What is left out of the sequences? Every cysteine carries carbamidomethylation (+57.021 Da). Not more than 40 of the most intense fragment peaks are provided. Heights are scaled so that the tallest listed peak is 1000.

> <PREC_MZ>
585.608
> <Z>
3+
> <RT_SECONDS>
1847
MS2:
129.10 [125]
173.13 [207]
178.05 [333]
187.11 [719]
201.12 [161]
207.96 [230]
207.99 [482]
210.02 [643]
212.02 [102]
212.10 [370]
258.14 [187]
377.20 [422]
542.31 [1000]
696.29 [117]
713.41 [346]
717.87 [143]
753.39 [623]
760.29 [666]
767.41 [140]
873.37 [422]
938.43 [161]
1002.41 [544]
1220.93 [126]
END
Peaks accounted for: 212.10: int(PN); 377.20: y7++; 542.31: y5; 696.29: b6-CH4SO; 753.39: y7; 760.29: b6; 873.37: b7; 1002.41: b8
First choice: M[Oxidation]DRPEDIEPNPVNGR (90%)
Theoretical neutral mass: 1753.8053 Da; Bonds covered: 4 of 14; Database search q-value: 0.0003; Protein: Phosphatase (RAM_47580, A0A9R0UFK4); Protein's organism: Amycolatopsis mediterranei

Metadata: Organism(s): Amycolatopsis mediterranei S699. Protease for the digest: trypsin. Instrument = Q Exactive.